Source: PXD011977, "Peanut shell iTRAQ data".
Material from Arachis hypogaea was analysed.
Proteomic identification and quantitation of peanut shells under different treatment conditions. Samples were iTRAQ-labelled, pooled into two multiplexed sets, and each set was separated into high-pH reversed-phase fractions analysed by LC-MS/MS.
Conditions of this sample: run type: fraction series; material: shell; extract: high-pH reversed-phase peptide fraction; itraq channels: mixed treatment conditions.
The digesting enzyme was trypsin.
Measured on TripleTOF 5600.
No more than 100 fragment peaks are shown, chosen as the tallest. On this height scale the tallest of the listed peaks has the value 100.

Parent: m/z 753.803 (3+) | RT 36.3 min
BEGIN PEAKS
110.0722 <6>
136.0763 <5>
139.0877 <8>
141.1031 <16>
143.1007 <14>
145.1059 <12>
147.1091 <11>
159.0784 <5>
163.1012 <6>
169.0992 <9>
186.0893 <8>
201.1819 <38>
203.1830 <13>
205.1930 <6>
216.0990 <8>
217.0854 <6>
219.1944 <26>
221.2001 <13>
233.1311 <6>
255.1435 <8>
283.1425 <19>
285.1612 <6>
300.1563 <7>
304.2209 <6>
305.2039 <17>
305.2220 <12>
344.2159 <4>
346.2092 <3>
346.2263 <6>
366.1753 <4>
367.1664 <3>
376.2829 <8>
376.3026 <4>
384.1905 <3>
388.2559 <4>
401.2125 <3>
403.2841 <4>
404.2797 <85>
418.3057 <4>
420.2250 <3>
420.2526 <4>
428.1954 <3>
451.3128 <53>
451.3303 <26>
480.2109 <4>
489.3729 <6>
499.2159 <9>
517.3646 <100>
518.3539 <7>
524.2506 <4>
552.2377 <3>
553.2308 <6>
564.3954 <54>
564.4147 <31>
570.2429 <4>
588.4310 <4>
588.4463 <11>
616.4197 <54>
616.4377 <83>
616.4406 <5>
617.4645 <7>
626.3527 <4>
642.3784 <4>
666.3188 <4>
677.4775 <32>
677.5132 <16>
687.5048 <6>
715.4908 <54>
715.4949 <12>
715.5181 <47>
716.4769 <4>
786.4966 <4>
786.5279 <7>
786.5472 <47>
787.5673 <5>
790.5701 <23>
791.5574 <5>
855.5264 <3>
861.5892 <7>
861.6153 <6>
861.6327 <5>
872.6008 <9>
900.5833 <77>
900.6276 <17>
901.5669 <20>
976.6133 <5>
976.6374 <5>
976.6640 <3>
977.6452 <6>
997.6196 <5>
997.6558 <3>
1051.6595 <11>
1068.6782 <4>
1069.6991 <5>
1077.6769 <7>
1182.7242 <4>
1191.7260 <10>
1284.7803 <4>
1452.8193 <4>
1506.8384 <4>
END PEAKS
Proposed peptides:
* [iTRAQ8plex]-VLVVANPANTN[Deamidated]ALILK[iTRAQ8plex], 0.99
Chemical formula: C89[13C]14H179N25[15N]2O28
Bonds covered: 15 of 15
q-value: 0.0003
Annotation:
- b(2), 517.3646
- b(1), 404.2797
- b(3), 616.4377
- b(6), 900.5833
- y(2), 564.3954
- y(1), 451.3128
- b(5), 786.5472
- y(3), 677.4775
- y(4), 790.5701
- ANP internal, 283.1425
- b(4), 715.4949
- b(8)-NH3, 1051.6595
- y(8), 1191.7260
- PANTN[Deamidated] internal, 499.2159
- AN internal, 186.0893
- a(1), 376.2829
- NT internal, 216.0990
- N[Deamidated]AL internal, 300.1563
- y(7), 1077.6769
- y(5), 861.6153
- a(2), 489.3729
- a(4), 687.5048
- y(6), 976.6374
- b(7), 997.6196
- a(3), 588.4310
- b(12)-NH3, 1452.8193
- b(8), 1068.6782
- b(9), 1182.7242
- PANT internal, 384.1905